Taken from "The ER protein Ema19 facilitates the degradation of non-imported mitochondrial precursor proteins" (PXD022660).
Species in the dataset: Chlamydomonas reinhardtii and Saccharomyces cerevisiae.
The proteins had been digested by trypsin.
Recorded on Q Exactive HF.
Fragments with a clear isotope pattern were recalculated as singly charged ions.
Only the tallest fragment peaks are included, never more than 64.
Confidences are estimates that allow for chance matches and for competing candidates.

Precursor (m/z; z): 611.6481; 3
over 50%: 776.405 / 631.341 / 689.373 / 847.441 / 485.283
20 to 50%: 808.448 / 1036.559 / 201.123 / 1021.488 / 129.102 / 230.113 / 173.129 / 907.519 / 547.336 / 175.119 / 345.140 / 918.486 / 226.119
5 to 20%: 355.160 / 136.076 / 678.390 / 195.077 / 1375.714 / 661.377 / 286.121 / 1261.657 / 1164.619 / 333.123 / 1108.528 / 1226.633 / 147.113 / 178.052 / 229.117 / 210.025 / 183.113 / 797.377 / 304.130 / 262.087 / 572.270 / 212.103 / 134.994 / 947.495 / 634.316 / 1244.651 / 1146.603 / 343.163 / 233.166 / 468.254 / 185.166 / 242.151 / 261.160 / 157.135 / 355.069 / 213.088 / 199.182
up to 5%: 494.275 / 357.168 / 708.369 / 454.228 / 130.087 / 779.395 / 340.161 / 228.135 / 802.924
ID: TQDINPQEVFNPFKR, probability 99%
Calculated monoisotopic mass: 1831.9217 Da
Explained intensity: 38%
Bond coverage: 11 of 14
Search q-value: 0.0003
Taxon: Saccharomyces cerevisiae
Precursor neutral mass: 1831.922 Da
Explained peaks: 175.119 y1, 212.103 b2-H2O, 213.088 b2-NH3, 230.113 b2, 340.161 internal-NPQ, 343.163 internal-DIN, 345.140 b3, 355.160 internal-PQE, 454.228 internal-PQEV, 547.336 y4, 572.270 b5, 631.341 y10 2+, 661.377 y5, 797.377 b7, 808.448 y6, 907.519 y7, 1036.559 y8, 1146.603 y9-H2O, 1164.619 y9, 1244.651 y10-NH3, 1261.657 y10, 1375.714 y11